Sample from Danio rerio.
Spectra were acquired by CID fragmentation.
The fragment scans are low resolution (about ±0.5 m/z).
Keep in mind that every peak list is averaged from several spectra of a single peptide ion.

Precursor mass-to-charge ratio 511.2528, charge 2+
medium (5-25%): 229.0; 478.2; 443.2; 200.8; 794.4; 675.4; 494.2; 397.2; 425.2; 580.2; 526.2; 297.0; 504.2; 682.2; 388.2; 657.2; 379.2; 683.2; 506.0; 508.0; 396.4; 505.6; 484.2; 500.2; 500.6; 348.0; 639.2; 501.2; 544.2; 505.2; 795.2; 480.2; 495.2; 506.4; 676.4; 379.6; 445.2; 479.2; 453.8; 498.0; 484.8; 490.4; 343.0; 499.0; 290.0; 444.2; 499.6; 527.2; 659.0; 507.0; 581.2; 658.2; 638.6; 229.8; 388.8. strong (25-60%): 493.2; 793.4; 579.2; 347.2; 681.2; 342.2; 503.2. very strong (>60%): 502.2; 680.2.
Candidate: DLLTTMGDR
Conf.: 99%
Formula: C41H72N12O16S
Explained intensity: 57%
Stretches of unproven order: D1-L2, G7-R9
Ion assignments:
229.0 b2
342.2 b3
347.2 y3
397.2 y7^2
425.2 b4-18
443.2 b4
444.2 b4 13C
478.2 y4
479.2 y4 13C
502.2 p-18^2
526.2 b5-18
544.2 b5
579.2 y5
580.2 y5 13C
675.4 b6
676.4 b6 13C
680.2 y6
681.2 y6 13C
793.4 y7
794.4 y7 13C